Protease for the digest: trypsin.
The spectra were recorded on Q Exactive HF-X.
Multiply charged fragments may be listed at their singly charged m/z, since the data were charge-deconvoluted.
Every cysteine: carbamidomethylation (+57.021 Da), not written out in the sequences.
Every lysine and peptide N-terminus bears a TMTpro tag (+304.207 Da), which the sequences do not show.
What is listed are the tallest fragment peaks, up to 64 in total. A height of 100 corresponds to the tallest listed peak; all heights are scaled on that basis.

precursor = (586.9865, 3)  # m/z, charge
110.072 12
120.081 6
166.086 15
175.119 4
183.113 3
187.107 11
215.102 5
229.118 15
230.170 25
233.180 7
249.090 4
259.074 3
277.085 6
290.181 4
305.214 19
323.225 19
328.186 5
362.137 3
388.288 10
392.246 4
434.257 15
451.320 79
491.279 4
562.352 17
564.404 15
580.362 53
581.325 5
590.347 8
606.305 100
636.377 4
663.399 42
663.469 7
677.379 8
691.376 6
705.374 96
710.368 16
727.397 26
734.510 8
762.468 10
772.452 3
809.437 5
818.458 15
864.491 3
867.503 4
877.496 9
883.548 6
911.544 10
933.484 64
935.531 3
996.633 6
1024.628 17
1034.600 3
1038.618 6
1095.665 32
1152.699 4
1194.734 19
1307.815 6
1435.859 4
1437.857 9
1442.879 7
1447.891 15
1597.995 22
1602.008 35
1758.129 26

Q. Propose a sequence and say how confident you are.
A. {"EGDVIDVM[Oxidation]EK": "firm"}

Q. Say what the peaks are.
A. 451.320: y1, 580.362: y2, 727.397: y3, 434.257: b1, 491.279: b2, 606.305: b3, 705.374: b4, 818.458: b5, 933.484: b6, 562.352: y2-H2O, 663.399: y3-CH4SO, 710.368: y3-NH3, 762.468: y4-CH4SO, 809.437: y4-NH3, 877.496: y5-CH4SO, 677.379: a4, 187.107: int(DV-CO), 215.102: int(DV), 229.118: int(ID), 249.090: int(M[Oxidation]E-CO), 259.074: int(M[Oxidation]E-H2O), 277.085: int(M[Oxidation]E), 328.186: int(DVI), 362.137: int(DVM[Oxidation]), 305.214: intact tag

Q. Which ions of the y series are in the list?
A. y1, y2 and y3.

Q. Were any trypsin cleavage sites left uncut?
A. No missed cleavages.

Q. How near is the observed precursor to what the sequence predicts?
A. Calculation gives m/z 586.9862, hence an error of +0.6 ppm.